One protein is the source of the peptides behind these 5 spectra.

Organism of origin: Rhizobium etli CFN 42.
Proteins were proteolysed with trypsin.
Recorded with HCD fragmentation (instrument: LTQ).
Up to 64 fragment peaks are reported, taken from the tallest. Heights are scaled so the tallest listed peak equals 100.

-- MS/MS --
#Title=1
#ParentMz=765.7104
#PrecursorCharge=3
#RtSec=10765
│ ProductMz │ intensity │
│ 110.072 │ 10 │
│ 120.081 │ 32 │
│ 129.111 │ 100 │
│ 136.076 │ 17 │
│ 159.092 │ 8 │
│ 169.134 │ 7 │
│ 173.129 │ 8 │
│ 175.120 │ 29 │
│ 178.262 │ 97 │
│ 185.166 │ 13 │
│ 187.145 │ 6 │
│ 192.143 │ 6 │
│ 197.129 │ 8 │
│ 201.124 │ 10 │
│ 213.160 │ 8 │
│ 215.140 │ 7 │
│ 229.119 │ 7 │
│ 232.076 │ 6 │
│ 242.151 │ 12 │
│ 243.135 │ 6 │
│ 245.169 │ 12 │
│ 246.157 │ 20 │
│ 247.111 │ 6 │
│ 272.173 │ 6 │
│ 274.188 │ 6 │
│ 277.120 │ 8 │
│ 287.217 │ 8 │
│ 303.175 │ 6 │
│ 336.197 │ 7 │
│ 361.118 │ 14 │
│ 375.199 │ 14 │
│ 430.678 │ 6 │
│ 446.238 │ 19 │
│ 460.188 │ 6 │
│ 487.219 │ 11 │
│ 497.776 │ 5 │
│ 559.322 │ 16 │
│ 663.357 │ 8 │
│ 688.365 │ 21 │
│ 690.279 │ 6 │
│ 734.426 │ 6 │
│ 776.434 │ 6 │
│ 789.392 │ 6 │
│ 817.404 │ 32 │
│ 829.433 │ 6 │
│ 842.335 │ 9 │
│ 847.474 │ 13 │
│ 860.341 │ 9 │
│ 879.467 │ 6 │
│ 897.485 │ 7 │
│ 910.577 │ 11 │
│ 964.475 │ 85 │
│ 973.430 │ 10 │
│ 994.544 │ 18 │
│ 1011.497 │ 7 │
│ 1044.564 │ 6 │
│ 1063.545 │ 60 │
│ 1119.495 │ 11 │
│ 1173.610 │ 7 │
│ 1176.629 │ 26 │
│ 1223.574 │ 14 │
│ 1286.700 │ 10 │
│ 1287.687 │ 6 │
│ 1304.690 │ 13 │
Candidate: C(+57.02)AEVTESTLQIVFEELAEAR
P(correct): 0.99
Close rivals: -
Peak labels:
y8: 964.475
y9: 1063.545
y7: 817.404
immonium F: 120.081
y1: 175.120
y10: 1176.629
y6: 688.365
y2: 246.157
y4: 446.238
y5: 559.322
b3: 361.118
y3: 375.199
y11: 1304.690
internal IV-CO: 185.166
internal LQ: 242.151
b10: 1119.495
b9-H2O: 973.430
internal VT: 201.124
b8-H2O: 860.341
internal VT-CO: 173.129
internal IV: 213.160
internal TL-H2O: 197.129
internal FE: 277.120
internal TL: 215.140
internal EV: 229.119
b6: 690.279
b2: 232.076
b4: 460.188
internal TL-CO: 187.145
internal EL: 243.135

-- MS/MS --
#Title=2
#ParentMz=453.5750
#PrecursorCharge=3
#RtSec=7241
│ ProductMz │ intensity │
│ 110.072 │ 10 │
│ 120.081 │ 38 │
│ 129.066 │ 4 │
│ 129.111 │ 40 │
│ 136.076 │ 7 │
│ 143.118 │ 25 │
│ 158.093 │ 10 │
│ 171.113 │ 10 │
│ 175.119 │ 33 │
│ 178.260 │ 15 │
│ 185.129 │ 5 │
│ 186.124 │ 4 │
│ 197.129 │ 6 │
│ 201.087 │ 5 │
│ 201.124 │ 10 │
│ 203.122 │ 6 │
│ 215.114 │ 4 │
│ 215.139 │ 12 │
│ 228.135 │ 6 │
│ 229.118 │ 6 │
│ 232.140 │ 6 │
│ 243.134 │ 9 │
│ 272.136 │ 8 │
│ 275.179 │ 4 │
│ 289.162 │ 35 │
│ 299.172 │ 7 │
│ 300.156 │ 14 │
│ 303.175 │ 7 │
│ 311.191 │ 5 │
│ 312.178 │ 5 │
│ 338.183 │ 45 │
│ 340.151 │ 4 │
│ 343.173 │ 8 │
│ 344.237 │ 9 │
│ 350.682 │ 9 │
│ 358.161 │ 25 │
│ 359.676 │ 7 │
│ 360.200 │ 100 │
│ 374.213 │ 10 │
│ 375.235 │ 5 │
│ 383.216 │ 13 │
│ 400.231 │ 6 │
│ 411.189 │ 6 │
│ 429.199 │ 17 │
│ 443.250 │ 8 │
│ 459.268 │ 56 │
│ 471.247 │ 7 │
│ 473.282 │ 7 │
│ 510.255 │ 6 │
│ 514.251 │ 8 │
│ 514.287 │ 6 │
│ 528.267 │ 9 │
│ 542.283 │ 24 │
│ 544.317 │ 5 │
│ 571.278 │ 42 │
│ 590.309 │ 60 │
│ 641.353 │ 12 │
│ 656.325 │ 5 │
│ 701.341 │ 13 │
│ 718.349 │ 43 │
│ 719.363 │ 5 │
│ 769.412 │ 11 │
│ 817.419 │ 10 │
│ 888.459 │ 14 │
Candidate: LEDIAVQMVAGGR
P(correct): 0.99
Close rivals: -
Peak labels:
y4: 360.200
y6: 590.309
y5: 459.268
y3: 289.162
y1: 175.119
internal AV-CO: 143.118
b3: 358.161
b5: 542.283
internal EDIA: 429.199
internal DIA: 300.156
y7-NH3: 701.341
b6: 641.353
a2: 215.139
b7: 769.412
internal DI-CO: 201.124
internal AV: 171.113
y1-NH3: 158.093
b2: 243.134
y3-NH3: 272.136
y4-NH3: 343.173
a4: 443.250
b4: 471.247
internal AVQ: 299.172
internal DI: 229.118
internal VQ: 228.135
y2: 232.140
a5: 514.287
internal IA: 185.129
y2-NH3: 215.114
b3-H2O: 340.151
internal AG: 129.066

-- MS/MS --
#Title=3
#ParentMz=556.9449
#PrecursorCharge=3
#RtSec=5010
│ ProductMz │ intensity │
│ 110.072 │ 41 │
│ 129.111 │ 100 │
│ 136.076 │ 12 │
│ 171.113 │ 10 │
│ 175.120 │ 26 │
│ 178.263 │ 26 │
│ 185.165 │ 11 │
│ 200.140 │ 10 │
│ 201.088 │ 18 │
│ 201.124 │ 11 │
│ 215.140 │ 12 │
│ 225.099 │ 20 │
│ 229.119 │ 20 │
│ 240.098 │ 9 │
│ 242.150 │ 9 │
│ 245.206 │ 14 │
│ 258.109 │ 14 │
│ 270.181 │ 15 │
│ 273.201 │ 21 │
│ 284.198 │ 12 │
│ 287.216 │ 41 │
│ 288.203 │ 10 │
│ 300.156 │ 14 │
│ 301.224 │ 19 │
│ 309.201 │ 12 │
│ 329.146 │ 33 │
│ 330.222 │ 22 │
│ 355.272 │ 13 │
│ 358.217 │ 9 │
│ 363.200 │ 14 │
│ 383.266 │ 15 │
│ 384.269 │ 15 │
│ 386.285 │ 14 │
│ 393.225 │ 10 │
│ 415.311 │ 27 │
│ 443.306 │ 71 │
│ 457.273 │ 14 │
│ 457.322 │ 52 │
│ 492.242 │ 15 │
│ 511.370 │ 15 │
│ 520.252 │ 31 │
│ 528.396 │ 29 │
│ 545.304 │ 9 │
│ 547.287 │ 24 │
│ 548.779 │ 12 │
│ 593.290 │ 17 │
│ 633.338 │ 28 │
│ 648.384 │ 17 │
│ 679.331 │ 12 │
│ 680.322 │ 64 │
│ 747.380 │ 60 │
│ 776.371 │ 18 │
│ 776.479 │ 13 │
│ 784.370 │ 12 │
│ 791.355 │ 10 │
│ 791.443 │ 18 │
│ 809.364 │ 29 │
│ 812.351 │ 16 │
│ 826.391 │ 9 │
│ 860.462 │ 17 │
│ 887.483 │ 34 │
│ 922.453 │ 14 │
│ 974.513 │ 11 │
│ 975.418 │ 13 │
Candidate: RFDTINLESTETSR
P(correct): 0.99
Close rivals: -
Peak labels:
y6: 680.322
b6: 747.380
b4: 520.252
y7: 809.364
b5: 633.338
y1: 175.120
y5: 593.290
b7: 860.462
y4: 492.242
y3: 363.200
y8: 922.453
y7-H2O: 791.355

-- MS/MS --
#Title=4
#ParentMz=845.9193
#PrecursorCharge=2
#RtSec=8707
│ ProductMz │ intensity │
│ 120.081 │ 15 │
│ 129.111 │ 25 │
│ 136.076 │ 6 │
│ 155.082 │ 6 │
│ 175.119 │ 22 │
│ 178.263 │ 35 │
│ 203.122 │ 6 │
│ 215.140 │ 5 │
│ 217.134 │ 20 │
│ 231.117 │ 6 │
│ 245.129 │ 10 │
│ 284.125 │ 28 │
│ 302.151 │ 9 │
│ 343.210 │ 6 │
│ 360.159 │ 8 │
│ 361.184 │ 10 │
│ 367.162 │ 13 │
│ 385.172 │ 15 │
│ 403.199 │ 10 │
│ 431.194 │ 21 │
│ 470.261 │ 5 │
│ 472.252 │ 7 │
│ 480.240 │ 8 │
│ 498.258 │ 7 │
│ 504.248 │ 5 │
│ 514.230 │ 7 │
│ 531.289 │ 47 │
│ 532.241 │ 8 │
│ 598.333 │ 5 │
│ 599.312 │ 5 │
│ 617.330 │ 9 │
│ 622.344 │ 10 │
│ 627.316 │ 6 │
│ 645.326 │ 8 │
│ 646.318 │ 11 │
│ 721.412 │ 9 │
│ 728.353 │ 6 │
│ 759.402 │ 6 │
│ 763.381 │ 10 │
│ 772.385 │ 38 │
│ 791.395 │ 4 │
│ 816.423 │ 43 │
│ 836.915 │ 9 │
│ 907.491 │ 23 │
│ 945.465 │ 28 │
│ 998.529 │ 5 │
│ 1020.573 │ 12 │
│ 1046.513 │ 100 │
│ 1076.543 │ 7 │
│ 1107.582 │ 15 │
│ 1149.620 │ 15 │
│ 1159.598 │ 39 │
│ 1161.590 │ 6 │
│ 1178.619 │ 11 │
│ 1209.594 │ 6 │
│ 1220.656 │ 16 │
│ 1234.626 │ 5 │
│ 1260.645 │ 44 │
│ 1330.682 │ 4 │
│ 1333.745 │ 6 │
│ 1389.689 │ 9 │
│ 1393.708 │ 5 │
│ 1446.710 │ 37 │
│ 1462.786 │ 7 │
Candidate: FPGETITEGLDGLGER
P(correct): 0.99
Close rivals: -
Peak labels:
y10: 1046.513
y5: 531.289
y12: 1260.645
y8: 816.423
y11: 1159.598
y15++: 772.385
y14: 1446.710
y9: 945.465
internal PGE: 284.125
y1: 175.119
b4: 431.194
a2: 217.134
internal PGET: 385.172
immonium F: 120.081
y6: 646.318
a4: 403.199
b2: 245.129
y15-H2O++: 763.381
y3: 361.184
p-H2O++: 836.915
b3: 302.151
a6: 617.330
y13: 1389.689
b5: 532.241
b6: 645.326
b5-H2O: 514.230
internal PGETI: 498.258
y7: 759.402
b6-H2O: 627.316
internal PG: 155.082
a5: 504.248
internal TI: 215.140

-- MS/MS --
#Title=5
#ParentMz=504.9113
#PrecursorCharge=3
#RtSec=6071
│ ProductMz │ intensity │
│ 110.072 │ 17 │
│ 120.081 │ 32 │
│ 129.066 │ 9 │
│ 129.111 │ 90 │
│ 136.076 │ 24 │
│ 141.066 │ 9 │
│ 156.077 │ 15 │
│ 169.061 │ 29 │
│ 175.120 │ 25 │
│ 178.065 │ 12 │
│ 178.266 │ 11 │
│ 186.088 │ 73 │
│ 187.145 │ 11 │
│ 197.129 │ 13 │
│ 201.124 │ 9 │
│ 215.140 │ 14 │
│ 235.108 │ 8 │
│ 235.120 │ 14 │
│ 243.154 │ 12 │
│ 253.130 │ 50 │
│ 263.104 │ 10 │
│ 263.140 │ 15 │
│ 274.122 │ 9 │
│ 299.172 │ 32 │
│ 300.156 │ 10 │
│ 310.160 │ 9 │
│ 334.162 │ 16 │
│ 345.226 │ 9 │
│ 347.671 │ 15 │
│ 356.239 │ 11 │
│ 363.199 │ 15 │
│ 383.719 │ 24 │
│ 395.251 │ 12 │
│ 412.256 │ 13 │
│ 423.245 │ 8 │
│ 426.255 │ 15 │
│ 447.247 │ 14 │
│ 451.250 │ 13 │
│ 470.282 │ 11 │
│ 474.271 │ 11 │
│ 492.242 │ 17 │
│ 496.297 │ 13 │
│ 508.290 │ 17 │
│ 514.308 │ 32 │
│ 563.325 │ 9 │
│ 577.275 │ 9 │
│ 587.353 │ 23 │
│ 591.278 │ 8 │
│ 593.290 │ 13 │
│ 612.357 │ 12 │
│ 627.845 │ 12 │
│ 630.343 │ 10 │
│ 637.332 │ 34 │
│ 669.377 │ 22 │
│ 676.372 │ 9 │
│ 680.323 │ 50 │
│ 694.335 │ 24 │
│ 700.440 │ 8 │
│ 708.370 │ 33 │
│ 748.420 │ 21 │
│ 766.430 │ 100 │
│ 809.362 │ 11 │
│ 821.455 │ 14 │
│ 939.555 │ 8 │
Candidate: FDTINLESTETSR
P(correct): 0.99
Close rivals: -
Peak labels:
y6: 680.323
immonium F: 120.081
y1: 175.120
y4: 492.242
y3: 363.199
y5: 593.290
y7: 809.362
b2: 263.104
a2: 235.108
b5: 591.278

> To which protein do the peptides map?
Fructose-bisphosphate aldolase (fbaB, Q2K4I0).

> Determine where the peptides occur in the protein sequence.
LEDIAVQMVAGGR (5-17), RFDTINLESTETSR (32-45), FDTINLESTETSR (33-45), FPGETITEGLDGLGER (108-123), CAEVTESTLQIVFEELAEAR (194-213).

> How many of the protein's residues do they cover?
They account for 63 of the protein's 340 residues (19%).